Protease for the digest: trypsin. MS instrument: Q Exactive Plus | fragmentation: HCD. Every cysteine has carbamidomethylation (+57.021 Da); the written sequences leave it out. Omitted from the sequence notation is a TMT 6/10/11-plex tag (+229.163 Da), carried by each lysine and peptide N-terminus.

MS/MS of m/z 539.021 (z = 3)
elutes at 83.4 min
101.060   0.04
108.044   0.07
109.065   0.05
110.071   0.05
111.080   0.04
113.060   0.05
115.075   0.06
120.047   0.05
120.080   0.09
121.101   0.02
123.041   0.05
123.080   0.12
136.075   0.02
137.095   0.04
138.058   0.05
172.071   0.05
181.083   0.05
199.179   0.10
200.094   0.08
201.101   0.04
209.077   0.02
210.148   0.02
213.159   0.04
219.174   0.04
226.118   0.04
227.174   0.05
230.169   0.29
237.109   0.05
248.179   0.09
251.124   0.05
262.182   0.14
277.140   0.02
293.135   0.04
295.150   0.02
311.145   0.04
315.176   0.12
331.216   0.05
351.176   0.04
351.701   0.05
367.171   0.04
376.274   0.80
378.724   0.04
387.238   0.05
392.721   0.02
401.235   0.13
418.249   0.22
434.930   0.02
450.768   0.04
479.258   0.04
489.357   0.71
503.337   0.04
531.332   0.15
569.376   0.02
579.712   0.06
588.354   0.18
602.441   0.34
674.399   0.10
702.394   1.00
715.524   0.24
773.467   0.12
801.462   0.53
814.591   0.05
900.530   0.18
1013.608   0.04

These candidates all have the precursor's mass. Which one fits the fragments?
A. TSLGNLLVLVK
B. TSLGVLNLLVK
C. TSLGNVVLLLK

C; TSLGNVVLLLK.

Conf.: near certain, 99%
Assignments: 376.274 y1+ | 489.357 y2+ | 602.441 y3+ | 715.524 y4+ | 814.591 y5+ | 331.216 b1+ | 418.249 b2+ | 531.332 b3+ | 588.354 b4+ | 702.394 b5+ | 801.462 b6+ | 900.530 b7+ | 1013.608 b8+ | 503.337 a3+ | 674.399 a5+ | 773.467 a6+ | 172.071 int GN | 199.179 int LL-CO | 213.159 int VL | 227.174 int LL | 230.169 cleaved tag